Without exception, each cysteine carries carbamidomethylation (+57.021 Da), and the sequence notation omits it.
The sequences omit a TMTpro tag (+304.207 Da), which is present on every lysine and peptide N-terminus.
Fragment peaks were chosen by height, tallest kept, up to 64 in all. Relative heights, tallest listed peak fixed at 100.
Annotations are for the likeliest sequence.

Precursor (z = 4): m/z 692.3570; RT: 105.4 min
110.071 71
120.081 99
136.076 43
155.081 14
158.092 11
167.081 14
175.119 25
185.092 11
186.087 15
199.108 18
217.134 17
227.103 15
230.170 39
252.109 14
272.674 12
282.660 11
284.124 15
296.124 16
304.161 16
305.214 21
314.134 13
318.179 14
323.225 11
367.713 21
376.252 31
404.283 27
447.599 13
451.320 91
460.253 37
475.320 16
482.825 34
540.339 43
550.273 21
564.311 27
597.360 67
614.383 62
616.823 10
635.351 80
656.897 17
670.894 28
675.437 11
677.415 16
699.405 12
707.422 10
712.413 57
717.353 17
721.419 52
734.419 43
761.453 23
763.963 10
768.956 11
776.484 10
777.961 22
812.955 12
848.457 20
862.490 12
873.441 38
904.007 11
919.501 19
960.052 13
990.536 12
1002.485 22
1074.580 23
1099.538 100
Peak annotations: 120.081 is F immonium, 136.076 is Y immonium, 296.124 is internal SEP-H2O, 305.214 is cleaved tag, 314.134 is internal SEP, 404.283 is b1, 451.320 is y1, 564.311 is b2, 597.360 is y2-NH3, 614.383 is y2, 635.351 is b3, 734.419 is b4, 761.453 is y3, 848.457 is b5, 919.501 is b6, 990.536 is b7, 1074.580 is y6
Top hit: VCAVNAAGQGPFSEPSEFYK - 99%
Formula: C112[13C]14H190N26[15N]4O37S | Monoisotopic mass: 2765.3980 Da | Mass error: +0.3 ppm | Bonds covered: 11 of 19 | Residues the ladder does not order: G8-E14, P15-E17
Probably mixed in: AVGKDNFTLIPEGVNGIEER, 4+, precursor 692.39. Ions: 175.119 is y1, 304.161 is y2, 475.320 is b2, 717.353 is y6, 873.441 is y8, 1002.485 is y9, 1099.538 is y10

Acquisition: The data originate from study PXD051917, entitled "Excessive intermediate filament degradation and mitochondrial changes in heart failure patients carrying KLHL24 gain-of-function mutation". Material from Homo sapiens was analysed. The digestion used trypsin. Setup: Orbitrap Exploris 480, HCD.